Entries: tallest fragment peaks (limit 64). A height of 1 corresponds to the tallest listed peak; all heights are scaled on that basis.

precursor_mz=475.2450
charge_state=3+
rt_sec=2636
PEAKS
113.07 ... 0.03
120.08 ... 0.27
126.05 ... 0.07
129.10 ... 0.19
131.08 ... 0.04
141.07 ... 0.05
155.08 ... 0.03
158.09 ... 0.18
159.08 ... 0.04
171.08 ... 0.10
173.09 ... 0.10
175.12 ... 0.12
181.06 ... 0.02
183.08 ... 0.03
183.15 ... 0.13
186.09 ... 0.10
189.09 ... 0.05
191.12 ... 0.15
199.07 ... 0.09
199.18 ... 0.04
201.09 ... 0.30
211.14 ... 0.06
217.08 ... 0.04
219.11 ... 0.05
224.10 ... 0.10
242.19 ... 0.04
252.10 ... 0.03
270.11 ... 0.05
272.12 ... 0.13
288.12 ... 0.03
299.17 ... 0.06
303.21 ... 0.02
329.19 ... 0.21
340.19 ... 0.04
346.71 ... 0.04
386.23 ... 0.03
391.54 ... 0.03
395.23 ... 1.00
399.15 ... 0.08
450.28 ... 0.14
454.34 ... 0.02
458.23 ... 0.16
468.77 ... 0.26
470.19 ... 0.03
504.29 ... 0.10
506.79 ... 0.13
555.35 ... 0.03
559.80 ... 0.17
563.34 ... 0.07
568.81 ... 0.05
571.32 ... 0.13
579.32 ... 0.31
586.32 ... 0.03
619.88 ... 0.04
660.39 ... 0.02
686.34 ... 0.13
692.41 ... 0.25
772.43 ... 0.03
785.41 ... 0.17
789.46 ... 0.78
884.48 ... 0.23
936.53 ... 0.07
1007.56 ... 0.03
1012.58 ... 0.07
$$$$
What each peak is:
- y(1), 175.12
- y(2), 303.21
- y(3), 450.28
- y(4), 579.32
- y(5), 692.41
- y(5)++, 346.71
- y(6), 789.46
- y(6)++, 395.23
- y(7), 936.53
- y(7)++, 468.77
- y(8), 1007.56
- y(8)++, 504.29
- y(9)++, 568.81
- b(2), 217.08
- b(3), 288.12
- y(1)-NH3, 158.09
- y(6)-NH3, 772.43
- y(6)-H2O++, 386.23
- y(9)-H2O++, 559.80
- b(2)-H2O, 199.07
- b(3)-H2O, 270.11
- b(4)-H2O, 399.15
- b(5)-H2O, 470.19
- a(2), 189.09
- internal-SA-CO, 131.08
- internal-SA-H2O, 141.07
- internal-SA, 159.08
- internal-AE-CO, 173.09
- internal-AE-H2O, 183.08
- internal-PL-CO, 183.15
- internal-AF-CO, 191.12
- internal-AE, 201.09
- internal-PL, 211.14
- internal-AF, 219.11
- internal-AEA, 272.12
- internal-PLE, 340.19
- immonium F, 120.08
Likeliest peptide: ESAEAFPLEFKR
Confidence: very strong
Modifications: none
Chemical formula: C65H98N16O20
Calculated monoisotopic mass: 1422.7143 Da
Error: -0.8 ppm
Matched intensity: 70%
Bonds covered: 10 of 11
Protein's organism: Homo sapiens
Order not shown by the fragments: E1-S2

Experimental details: Species: Homo sapiens. The spectra were recorded with HCD fragmentation.